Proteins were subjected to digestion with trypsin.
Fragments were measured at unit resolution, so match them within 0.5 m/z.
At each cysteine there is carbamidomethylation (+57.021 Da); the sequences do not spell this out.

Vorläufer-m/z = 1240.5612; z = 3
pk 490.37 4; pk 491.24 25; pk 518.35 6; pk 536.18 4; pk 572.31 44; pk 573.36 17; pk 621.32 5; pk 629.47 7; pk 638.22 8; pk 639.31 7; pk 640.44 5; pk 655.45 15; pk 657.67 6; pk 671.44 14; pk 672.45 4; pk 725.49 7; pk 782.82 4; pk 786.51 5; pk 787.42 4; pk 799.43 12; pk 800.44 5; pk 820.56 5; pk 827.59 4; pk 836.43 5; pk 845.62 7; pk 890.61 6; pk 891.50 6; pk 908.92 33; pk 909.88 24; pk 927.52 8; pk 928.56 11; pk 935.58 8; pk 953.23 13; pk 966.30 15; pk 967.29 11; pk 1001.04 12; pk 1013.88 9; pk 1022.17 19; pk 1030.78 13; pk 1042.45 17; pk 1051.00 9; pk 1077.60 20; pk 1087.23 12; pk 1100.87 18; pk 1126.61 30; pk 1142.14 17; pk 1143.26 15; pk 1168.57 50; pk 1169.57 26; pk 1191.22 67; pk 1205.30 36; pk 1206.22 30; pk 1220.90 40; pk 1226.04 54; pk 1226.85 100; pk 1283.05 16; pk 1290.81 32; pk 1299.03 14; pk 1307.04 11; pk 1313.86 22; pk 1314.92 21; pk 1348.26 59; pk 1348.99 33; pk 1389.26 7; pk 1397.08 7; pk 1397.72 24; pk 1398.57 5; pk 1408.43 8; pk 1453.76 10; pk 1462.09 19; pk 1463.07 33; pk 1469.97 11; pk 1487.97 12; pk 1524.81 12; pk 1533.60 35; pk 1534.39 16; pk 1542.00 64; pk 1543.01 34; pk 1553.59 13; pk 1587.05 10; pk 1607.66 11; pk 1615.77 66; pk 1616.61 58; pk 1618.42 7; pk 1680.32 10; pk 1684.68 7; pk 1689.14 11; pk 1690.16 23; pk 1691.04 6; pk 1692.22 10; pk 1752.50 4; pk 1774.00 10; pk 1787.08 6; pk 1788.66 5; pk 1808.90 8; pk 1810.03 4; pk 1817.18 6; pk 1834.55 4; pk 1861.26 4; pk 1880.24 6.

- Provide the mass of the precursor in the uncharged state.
  In daltons, 3718.662, from (m/z − 1.00728) × 3.

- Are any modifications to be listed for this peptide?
  Yes. Mods: carbamylation on the N-terminus.

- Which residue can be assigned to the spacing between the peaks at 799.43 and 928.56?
  Peak-to-peak difference 129.13; matches glutamate (E), residue mass 129.04.

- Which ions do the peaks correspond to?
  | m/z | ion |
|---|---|
| 491.24 | b4 |
| 572.31 | y4 |
| 573.36 | y4 iso1 |
| 621.32 | b5-NH3 |
| 638.22 | b5 |
| 657.67 | y11^2+ |
| 671.44 | y5 |
| 672.45 | y5 iso1 |
| 799.43 | y6 |
| 800.44 | y6 iso1 |
| 908.92 | y15^2+ |
| 927.52 | b7 |
| 928.56 | y7 |
| 953.23 | b15^2+ |
| 966.30 | y16^2+ |
| 1042.45 | y8 |
| 1077.60 | y26^3+ or y18-H2O^2+ |
| 1126.61 | y27^3+ |
| 1168.57 | y19^2+ |
| 1226.04 | y20^2+ |
| 1283.05 | b21^2+ |
| 1313.86 | y11 |
| 1314.92 | y11 iso1 |
| 1462.09 | y24^2+ |
| 1542.00 | y25^2+ |
| 1689.14 | y27^2+ |
| 1692.22 | b28^2+ |

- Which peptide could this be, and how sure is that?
  [Carbamyl]-GNEFFCEVDEDYIQDKFNLTGLNEQVPHYR
Probability correct: 85%
Other candidates: n/a